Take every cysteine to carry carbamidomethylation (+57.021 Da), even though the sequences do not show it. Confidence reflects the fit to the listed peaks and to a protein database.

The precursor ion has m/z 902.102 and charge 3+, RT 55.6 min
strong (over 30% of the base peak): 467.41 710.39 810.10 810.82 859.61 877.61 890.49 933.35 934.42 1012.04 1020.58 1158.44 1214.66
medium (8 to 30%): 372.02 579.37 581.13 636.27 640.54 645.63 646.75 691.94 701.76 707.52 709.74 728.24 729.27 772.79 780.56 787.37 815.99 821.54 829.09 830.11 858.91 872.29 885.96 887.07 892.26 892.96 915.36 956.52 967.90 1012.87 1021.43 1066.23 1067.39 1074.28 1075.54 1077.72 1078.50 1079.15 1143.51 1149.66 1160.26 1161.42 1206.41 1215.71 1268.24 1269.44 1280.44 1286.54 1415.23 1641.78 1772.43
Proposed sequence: EFLCDQKYSDEENLPEKLTAFK
ID confidence: 99%
Modified residues: only the fixed ones | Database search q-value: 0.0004 | Organism: Homo sapiens | Observed mass: 2703.284 Da
What each peak is: {"372.02": "b3-H2O", "467.41": "y8^2", "579.37": "y5", "636.27": "y11-H2O^2", "645.63": "y11^2", "709.74": "y12^2", "772.79": "b12^2", "810.10": "y20^3", "810.82": "y14^2", "830.11": "b13^2", "892.26": "y15^2", "915.36": "y8-H2O", "933.35": "y8", "934.42": "y8 13C", "956.52": "y16^2", "1020.58": "y17^2", "1066.23": "b8-H2O", "1077.72": "y18^2", "1143.51": "y10-NH3 or a9", "1158.44": "y19^2", "1214.66": "y20^2", "1286.54": "b10", "1415.23": "b11"}

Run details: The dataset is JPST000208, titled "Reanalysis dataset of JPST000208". Sample organism: Homo sapiens. Experimental condition: material: cultured cells; health: colorectal cancer; mixed cell lines: SW480 (non-metastatic) and SW620 (metastatic). Digestion of the proteins employed trypsin. The data come from LTQ Orbitrap Velos. Fragment m/z values are accurate only to about 0.5.